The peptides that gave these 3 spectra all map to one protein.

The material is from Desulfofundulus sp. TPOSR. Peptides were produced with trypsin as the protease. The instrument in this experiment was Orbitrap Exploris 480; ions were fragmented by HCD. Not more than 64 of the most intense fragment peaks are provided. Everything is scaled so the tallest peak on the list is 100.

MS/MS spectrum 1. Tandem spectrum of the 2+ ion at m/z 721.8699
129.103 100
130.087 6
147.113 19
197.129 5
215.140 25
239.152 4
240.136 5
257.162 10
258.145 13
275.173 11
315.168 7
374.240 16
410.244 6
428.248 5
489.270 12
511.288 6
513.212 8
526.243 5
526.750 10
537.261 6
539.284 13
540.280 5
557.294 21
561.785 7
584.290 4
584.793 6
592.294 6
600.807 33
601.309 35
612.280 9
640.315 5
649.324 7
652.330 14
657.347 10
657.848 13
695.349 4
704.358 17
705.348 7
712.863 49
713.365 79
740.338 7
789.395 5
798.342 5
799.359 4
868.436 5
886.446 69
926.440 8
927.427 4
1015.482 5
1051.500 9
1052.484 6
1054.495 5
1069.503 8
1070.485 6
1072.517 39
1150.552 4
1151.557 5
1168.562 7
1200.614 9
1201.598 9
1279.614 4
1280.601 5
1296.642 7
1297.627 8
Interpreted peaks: 147.113 is y1 +K, 275.173 is y2 +Q, 374.240 is y3 +V, 489.270 is y4 +D, 652.330 is y5 +Y, 789.395 is y6 +H, 886.446 is y7 +P, 1015.482 is y8 +E, 1072.517 is y9 +G, 1200.614 is y10 +K, 600.807 is y10++, 657.347 is y11++ +L, 428.248 is b4, 557.294 is b5 +E, 1069.503 is b9, 1168.562 is b10 +V, 584.793 is b10++, 1296.642 is b11 +Q, 129.103 is y1-H2O, 130.087 is y1-NH3, 257.162 is y2-H2O, 258.145 is y2-NH3, 868.436 is y7-H2O, 1054.495 is y9-H2O, 592.294 is y10-NH3++, 410.244 is b4-H2O, 539.284 is b5-H2O, 1051.500 is b9-H2O, 1052.484 is b9-NH3, 526.243 is b9-H2O++, 1150.552 is b10-H2O, 1151.557 is b10-NH3, 1279.614 is b11-NH3, 215.140 is a2, 712.863 is precursor-H2O++, 713.365 is precursor-NH3++, 315.168 is int. KGE, 513.212 is int. PHYD, 612.280 is int. PHYDV, 740.338 is int. PHYDVQ, 601.309 is y10++ 13C, 657.848 is y11++ 13C
Rank 1: ELKGEPHYDVQK
ID confidence: 0.99

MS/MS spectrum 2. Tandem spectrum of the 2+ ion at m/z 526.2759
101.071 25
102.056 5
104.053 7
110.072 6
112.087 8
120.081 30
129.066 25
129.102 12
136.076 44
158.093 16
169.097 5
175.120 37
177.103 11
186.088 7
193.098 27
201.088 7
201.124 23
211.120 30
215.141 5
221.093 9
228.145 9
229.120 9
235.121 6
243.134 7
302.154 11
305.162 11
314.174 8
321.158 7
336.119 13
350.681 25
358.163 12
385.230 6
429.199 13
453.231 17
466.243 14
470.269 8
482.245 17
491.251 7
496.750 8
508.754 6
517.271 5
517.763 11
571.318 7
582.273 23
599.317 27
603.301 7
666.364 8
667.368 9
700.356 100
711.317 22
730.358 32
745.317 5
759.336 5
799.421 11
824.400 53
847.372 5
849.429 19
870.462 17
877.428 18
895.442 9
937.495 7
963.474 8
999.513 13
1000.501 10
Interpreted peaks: 175.120 is y1 +R, 453.231 is y3 +MF, 582.273 is y4 +E, 711.317 is y5 +E, 824.400 is y6 +L, 228.145 is b2 +AR, 470.269 is b4 +LE, 599.317 is b5 +E, 730.358 is b6 +M, 877.428 is b7 +F, 158.093 is y1-NH3, 305.162 is y2-NH3, 963.474 is y7-NH3, 482.245 is y7-NH3++, 211.120 is b2-NH3, 571.318 is a5, 849.429 is a7, 517.271 is precursor-H2O++, 517.763 is precursor-NH3++, 102.056 is immonium E, 104.053 is immonium M, 112.087 is immonium R-NH3, 120.081 is immonium F
Rank 1: ARLEEMFR
ID confidence: 0.99

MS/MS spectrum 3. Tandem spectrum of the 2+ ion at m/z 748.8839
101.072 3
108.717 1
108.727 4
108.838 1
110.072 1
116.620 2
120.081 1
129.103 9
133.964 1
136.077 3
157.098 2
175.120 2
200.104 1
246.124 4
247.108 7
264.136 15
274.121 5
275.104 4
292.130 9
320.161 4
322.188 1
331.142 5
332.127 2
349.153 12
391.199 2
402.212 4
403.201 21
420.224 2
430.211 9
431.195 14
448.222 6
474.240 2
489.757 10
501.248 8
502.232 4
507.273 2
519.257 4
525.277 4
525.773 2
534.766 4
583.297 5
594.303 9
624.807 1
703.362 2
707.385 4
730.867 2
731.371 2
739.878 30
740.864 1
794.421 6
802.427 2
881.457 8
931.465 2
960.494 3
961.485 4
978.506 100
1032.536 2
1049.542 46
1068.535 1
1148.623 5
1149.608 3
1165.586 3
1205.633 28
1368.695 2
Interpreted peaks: 175.120 is y1 +R, 322.188 is y2 +F, 507.273 is y4 +AN, 594.303 is y5 +S, 707.385 is y6 +I, 794.421 is y7 +S, 881.457 is y8 +S, 978.506 is y9 +P, 489.757 is y9++, 1049.542 is y10 +A, 525.277 is y10++, 1148.623 is y11 +V, 1205.633 is y12 +G, 1368.695 is y13 +Y, 292.130 is b2 +QY, 349.153 is b3 +G, 448.222 is b4 +V, 519.257 is b5 +A, 960.494 is y9-H2O, 961.485 is y9-NH3, 274.121 is b2-H2O, 275.104 is b2-NH3, 331.142 is b3-H2O, 332.127 is b3-NH3, 430.211 is b4-H2O, 431.195 is b4-NH3, 501.248 is b5-H2O, 502.232 is b5-NH3, 101.072 is a1, 264.136 is a2, 420.224 is a4, 739.878 is precursor-H2O++, 129.103 is int. GV-CO, 157.098 is int. GV, 320.161 is int. YGV, 391.199 is int. YGVA, 120.081 is immonium F, 136.077 is immonium Y
Rank 1: QYGVAPSSISANFR
ID confidence: 0.99

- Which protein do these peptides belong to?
  Uncharacterized protein (SAMN02745219_01418, A0A1M6FAE5, Desulfofundulus thermosubterraneus).

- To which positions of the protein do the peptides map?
  ARLEEMFR (310-317), ELKGEPHYDVQK (327-338), QYGVAPSSISANFR (445-458).

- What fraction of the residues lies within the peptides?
  Coverage = 34/499 residues = 7%.